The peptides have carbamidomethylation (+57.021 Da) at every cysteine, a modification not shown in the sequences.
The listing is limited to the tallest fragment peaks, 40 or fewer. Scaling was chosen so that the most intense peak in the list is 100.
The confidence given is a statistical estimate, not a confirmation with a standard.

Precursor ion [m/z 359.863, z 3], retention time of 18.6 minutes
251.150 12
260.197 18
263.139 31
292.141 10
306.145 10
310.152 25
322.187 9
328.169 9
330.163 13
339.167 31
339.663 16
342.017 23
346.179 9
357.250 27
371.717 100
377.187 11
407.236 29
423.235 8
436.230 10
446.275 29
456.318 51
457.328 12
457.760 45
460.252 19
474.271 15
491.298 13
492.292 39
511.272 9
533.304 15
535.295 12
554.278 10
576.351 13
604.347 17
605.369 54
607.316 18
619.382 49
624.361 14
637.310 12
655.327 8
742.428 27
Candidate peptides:
#1 YTAHLMTLK - 99%
Modified residues: none | Calculated monoisotopic mass: 1076.5689 Da | Share of listed intensity explained: 41% | From protein: Uncharacterized protein TP-0789 domain-containing protein (MXAN_2427, Q1D9M6) | Residues: 151-159 | Protein's organism: Myxococcus xanthus | Order not fixed by the main ion series: L5-T7, L8-K9
Fragment annotation: 260.197 y2+ +LK | 605.369 y5+ +LMT | 742.428 y6+ +H | 371.717 y6++ | 407.236 y7++ +A | 457.760 y8++ +T | 474.271 y4-H2O+ | 292.141 TAH-H2O internal | 310.152 TAH internal | 322.187 AHL internal | 328.169 LMT-H2O internal | 346.179 LMT internal | 423.235 TAHL internal

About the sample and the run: Biological source: Myxococcus xanthus DK 1622. Conditions of this sample: strain: DK1622 background; material: cells. Peptides were generated by digestion with trypsin. The fragmentation method was HCD, and the measurements were made on Orbitrap Exploris 480.